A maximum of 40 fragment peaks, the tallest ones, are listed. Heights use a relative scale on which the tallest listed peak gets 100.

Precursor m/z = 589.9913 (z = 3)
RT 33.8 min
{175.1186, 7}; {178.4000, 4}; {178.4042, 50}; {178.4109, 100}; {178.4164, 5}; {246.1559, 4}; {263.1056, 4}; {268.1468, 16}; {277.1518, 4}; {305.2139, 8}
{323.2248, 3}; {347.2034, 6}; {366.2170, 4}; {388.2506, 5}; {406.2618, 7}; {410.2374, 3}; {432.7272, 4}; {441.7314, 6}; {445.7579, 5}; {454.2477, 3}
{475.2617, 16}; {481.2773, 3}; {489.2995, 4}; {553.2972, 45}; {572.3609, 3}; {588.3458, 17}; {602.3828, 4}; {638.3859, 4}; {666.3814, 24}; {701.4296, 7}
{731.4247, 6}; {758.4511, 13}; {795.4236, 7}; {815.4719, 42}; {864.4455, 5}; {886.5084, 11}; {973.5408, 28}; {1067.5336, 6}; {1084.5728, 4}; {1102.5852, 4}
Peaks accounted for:
175.1186 y1
246.1559 y2
305.2139 whole tag
347.2034 y3
406.2618 b1
475.2617 y4
489.2995 b2-CH4SO
553.2972 b2
588.3458 y5
602.3828 b3-CH4SO
638.3859 a3
666.3814 b3
701.4296 y6
731.4247 b4-CH4SO
758.4511 y7
795.4236 b4
815.4719 y8
864.4455 b5-H2O
886.5084 y9
973.5408 y10
1067.5336 b8
1084.5728 y11-H2O
1102.5852 y11
Assignment: [TMTpro]-TM[Oxidation]LESAGGLIQTAR (secure)
Formula: C68[13C]7H131N19[15N]2O25S
Calculated monoisotopic mass: 1766.9521 Da
Share of listed intensity explained: 55%
Cleavages seen: 13 of 13
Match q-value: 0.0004
From protein: Talin-1 (TLN1, Q9Y490)
Position in protein: 1605-1618
Protein's organism: Homo sapiens
Precursor neutral mass: 1766.952 Da

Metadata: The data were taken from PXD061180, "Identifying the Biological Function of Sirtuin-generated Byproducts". Organism(s): Homo sapiens. Experimental condition: strain: HCT116; material: cell lysate; extract: soluble fraction after 48-58 °C heat gradient; multiplexed treatments: water control, O-acetyl-ADP-ribose, ADP-ribose, nicotinamide, NAD, AMP (1 mM each). The peptides result from digestion with trypsin. Spectra were recorded on Orbitrap Fusion Lumos using HCD fragmentation.